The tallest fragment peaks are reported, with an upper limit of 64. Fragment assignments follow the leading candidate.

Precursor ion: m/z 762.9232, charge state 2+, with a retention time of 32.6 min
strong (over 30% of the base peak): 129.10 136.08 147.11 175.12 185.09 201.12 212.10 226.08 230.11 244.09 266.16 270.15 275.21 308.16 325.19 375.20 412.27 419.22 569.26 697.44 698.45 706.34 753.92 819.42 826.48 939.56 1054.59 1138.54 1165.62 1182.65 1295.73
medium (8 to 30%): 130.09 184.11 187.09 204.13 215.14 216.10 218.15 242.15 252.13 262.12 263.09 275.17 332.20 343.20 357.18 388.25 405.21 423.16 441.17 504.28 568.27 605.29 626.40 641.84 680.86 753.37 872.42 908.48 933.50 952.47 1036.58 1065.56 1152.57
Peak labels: {"147.11": "y(1) +K", "275.21": "y(2) +K", "412.27": "y(3) +H", "626.40": "y(5) +TI", "697.44": "y(6) +A", "826.48": "y(7) +E", "939.56": "y(8) +L", "1054.59": "y(9) +D", "1182.65": "y(10) +Q", "1295.73": "y(11) +I", "230.11": "b(2) +QT", "343.20": "b(3) +I", "129.10": "y(1)-H2O", "130.09": "y(1)-NH3", "1036.58": "y(9)-H2O", "1165.62": "y(10)-NH3", "212.10": "b(2)-H2O", "325.19": "b(3)-H2O", "568.27": "b(5)-H2O", "569.26": "b(5)-NH3", "680.86": "b(12)-H2O++", "753.92": "p-H2O++", "215.14": "internal TI", "216.10": "internal QD-CO", "242.15": "internal IQ", "244.09": "internal QD", "266.16": "internal HK", "357.18": "internal IQD"}
Candidates:
* QTIQDLEATIHKK - 0.99
Modifications: none
Calculated mass: 1523.8308 Da
Explained intensity: 55%
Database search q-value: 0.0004
Residues whose order the peaks leave open: Q1-T2, T9-I10

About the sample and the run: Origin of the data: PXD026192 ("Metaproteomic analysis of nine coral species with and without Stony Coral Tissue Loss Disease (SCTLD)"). The sample: organism: Meandrina meandrites; material: coral nubbin (tissue with skeleton). Peptides were produced with trypsin as the protease. MS instrument: Orbitrap Fusion Lumos.